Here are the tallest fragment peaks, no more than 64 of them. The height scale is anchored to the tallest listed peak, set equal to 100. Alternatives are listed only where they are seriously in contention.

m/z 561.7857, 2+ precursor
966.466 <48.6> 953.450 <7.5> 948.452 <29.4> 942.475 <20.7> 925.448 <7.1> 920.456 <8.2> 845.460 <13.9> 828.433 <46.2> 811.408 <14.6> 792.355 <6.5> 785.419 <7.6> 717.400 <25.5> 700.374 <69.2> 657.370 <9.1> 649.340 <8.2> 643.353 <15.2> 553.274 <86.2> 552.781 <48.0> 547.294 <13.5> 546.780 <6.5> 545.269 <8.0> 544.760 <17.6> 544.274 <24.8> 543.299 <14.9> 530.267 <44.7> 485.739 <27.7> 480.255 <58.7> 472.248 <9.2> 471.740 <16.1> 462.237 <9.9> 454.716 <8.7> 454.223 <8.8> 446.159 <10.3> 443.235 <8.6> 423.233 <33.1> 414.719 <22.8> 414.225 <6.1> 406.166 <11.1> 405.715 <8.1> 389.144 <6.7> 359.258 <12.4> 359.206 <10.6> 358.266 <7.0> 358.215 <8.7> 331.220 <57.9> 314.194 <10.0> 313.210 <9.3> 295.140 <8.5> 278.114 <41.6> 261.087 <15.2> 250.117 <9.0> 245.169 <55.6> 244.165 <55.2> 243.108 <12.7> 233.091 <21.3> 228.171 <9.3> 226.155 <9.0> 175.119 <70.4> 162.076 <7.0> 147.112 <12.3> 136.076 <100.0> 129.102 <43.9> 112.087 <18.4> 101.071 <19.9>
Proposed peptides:
- YNQGLSERR	almost certain, 99%
PTMs: none; Elemental formula: C46H75N17O16; Theoretical neutral mass: 1121.5578 Da; Error: -0.8 ppm; Intensity explained: 65%; Bonds covered: 6 of 8; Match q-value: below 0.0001; Protein match: OmpA/MotB domain protein (Amuc_0682, B2UPY4); Position in protein: 374-382; Taxon: Akkermansia muciniphila; Precursor neutral mass: 1121.557 Da; Stretches of unproven order: G4-L5, S6-E7
Fragment matches: 136.076 is immonium Y, 553.274 is p-NH3²⁺, 175.119 is y1, 700.374 is y6-NH3, 480.255 is y8²⁺, 331.220 is y2, 552.781 is p-H2O²⁺, 828.433 is y7-NH3, 530.267 is y4-NH3, 278.114 is b2, 423.233 is y7²⁺, 948.452 is b8, 717.400 is y6, 414.719 is y7-NH3²⁺, 942.475 is y8-NH3, 101.071 is immonium Q, 112.087 is immonium R-NH3, 471.740 is y8-NH3²⁺, 643.353 is y5-NH3, 261.087 is b2-NH3, 845.460 is y7, 547.294 is y4, 243.108 is int(NQ), 359.206 is y6²⁺, 314.194 is y2-NH3, 313.210 is y2-H2O, 250.117 is a2, 443.235 is y3-NH3, 920.456 is a8, 389.144 is b3-NH3, 792.355 is b7, 414.225 is y7-H2O²⁺

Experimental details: The biological source of the sample is Akkermansia muciniphila ATCC BAA-835. The sample: strain: MucT (ATCC BAA-835); material: cells; medium: basal medium; treatment: vehicle control; time: 21 h. Digestion protease: trypsin. Spectra were recorded on Orbitrap Exploris 480 using HCD fragmentation.